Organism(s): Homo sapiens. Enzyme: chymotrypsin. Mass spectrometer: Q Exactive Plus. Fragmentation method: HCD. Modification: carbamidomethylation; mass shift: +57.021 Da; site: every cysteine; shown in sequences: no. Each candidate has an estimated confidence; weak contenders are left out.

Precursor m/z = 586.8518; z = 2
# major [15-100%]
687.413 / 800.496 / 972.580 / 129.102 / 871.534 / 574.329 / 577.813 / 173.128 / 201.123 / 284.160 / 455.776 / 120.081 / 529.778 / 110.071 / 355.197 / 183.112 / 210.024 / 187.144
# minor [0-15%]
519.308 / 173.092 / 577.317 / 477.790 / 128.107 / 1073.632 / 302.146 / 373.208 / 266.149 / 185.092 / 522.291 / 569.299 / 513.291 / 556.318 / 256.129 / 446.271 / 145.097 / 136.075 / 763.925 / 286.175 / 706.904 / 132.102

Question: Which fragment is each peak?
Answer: [(132.102, "y1"), (145.097, "int TA-CO"), (173.092, "int TA"), (173.128, "a2"), (183.112, "b2-H2O"), (201.123, "b2"), (284.160, "b3-H2O"), (286.175, "int TAI"), (355.197, "b4-H2O"), (373.208, "b4"), (446.271, "y4"), (477.790, "y9-H2O++"), (556.318, "y5-H2O"), (574.329, "y5"), (687.413, "y6"), (800.496, "y7"), (871.534, "y8"), (972.580, "y9"), (1073.632, "y10")]

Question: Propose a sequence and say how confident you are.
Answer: VTTAIIQRGTL [very strong]

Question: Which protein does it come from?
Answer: Translation initiation factor IF-2, mitochondrial (MTIF2, P46199), residues 371 to 381.

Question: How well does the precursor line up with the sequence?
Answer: Theory gives m/z 586.8535; the error is then -2.9 ppm.

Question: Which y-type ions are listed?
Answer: y1, y4, y5, y6, y7, y8, y9 and y10.